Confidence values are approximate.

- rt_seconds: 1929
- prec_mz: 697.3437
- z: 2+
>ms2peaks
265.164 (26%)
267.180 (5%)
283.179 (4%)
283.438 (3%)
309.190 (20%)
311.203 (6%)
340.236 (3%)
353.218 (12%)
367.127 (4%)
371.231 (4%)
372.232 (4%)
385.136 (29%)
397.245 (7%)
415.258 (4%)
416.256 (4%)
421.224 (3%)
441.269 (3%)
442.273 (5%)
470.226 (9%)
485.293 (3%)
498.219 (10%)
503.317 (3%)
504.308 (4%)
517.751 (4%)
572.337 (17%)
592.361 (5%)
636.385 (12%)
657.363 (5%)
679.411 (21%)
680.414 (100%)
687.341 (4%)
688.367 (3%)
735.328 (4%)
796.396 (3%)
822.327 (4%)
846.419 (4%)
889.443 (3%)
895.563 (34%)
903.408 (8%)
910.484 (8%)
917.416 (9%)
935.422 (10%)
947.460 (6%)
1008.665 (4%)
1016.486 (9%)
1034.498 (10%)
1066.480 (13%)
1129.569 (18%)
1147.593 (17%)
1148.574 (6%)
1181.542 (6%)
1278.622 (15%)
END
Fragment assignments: 1181.542 (y10), 846.419 (b7), 947.460 (b8 +T), 1034.498 (b9 +S), 517.751 (b9²⁺), 1147.593 (b10 +L), 1278.622 (b11 +M), 1016.486 (b9-H2O), 1129.569 (b10-H2O)
Top candidate: LVYFDAHTSLMP [99%]
Modified residues: none | Elemental formula: C65H96N14O18S | Share of listed intensity explained: 16% | Backbone bonds with an ion: 6 of 11 | Protein: Methyltransferase type 12 domain-containing protein (MXAN_2245, Q1DA57) | Protein's organism: Myxococcus xanthus | Precursor neutral mass: 1392.673 Da | Peptide ends: one end was not made by the enzyme

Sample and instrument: This sample is of Myxococcus xanthus DK 1622 origin. Sample conditions: strain: DK1622 background; material: cells. The sample was digested using trypsin. These are HCD spectra acquired on Orbitrap Exploris 480.